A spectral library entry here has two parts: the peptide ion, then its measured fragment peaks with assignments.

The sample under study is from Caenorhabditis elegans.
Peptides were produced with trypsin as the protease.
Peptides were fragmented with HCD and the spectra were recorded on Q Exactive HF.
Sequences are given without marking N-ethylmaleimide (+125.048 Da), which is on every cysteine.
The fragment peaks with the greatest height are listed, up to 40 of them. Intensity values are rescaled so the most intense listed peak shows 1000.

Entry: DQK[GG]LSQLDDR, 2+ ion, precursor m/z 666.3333
94.05  44
129.10  79
133.06  213
136.08  47
175.12  191 y1
203.10  120
216.10  43 a2
226.08  39 b2-H2O
227.07  99 b2-NH3
244.09  189 b2
290.15  390 y2
311.21  39
350.13  47
351.14  47
354.18  40
356.23  152 int. K[GG]L
405.17  167 y3
429.21  44
435.22  46
436.23  77
451.19  56
464.22  52
468.22  65 b3-H2O
469.20  48 b3-NH3
486.23  403 b3
487.77  50
518.26  157 y4
536.28  44
544.79  196 y8++
564.28  43
571.32  47 a4
599.32  109 b4
600.31  128 y9-NH3++
609.31  119
646.32  147 y5
648.81  40
657.83  40
733.35  1000 y6
846.43  802 y7
1088.57  289 y8
Reliability: 99%

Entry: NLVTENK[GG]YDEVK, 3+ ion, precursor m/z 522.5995
120.08  250
129.10  197 y1-H2O
130.09  124 y1-NH3
136.08  115 immonium Y
141.10  99
147.11  296 y1
155.12  141
166.06  71
173.13  135 int. VT-CO
183.11  307 int. VT-H2O
185.16  107 int. LV-CO
200.14  1000 a2
201.12  151 int. VT
203.10  90 int. TE-CO
213.16  69 int. LV
219.10  106
228.13  263 b2
231.10  103 int. TE
234.12  68
242.15  65
246.18  230 y2
265.15  69
277.12  90
293.11  73
304.17  163
327.20  99 b3
357.21  72 y3-H2O
375.22  67 y3
490.25  206 y4
505.25  68 y7++
560.77  73 y8-H2O++
563.27  78
611.79  65 y9-NH3++
620.30  176 y9++
653.31  320 y5
669.83  91 y10++
895.45  77 y6
1009.49  185 y7
1138.54  91 y8
1239.59  70 y9
Reliability: 99%

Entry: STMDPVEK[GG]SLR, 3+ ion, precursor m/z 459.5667
98.06  142
102.06  147 immonium E
104.05  272 immonium M
116.07  534
129.10  214
143.08  368
161.09  479 a2
169.13  315 int. PV-CO
173.06  125
173.13  548 int. SL-CO
175.12  178 y1
189.09  385 b2
197.13  195 int. PV
201.12  329 int. SL
205.10  107
217.08  93
219.08  87 int. MD-CO
229.12  80 int. VE
247.07  165 int. MD
284.16  114
303.21  103
336.20  98
375.23  278 y3
414.75  109
417.14  113 b4-H2O
435.15  94 b4
437.19  99
443.26  147 int. K[GG]SL
471.77  1000 y7++
502.25  127
529.29  88 y8++
532.29  188
588.83  84
617.37  340 y4
717.39  126
728.41  82 y5-H2O
746.42  650 y5
845.48  223 y6
942.54  295 y7
1057.56  97 y8
Reliability: 99%

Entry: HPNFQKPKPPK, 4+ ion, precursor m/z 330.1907
98.98  63
101.07  128 immonium Q
102.06  69
110.07  841 immonium H
115.05  122
120.08  940 immonium F
129.10  1000 y1-H2O
130.09  126 y1-NH3
141.10  89
143.12  87
147.11  247 y1
171.11  219 y3++
175.12  82
187.14  167
201.07  103
212.10  71 int. PN
213.12  68
217.12  127
226.15  375 y2-H2O
234.13  166
235.12  439 b2
239.15  95
240.13  136
243.15  67
244.17  408 y2
254.15  73
261.16  82
271.14  133
283.69  93 y5++
301.65  108
318.11  164
323.21  108 y3-H2O
332.13  79 b3-NH3
341.22  670 y3
349.16  189 b3
354.25  63 int. KPK
403.25  103 y7-NH3++
465.28  69
496.23  80 b4
566.37  155 y5
Reliability: 99%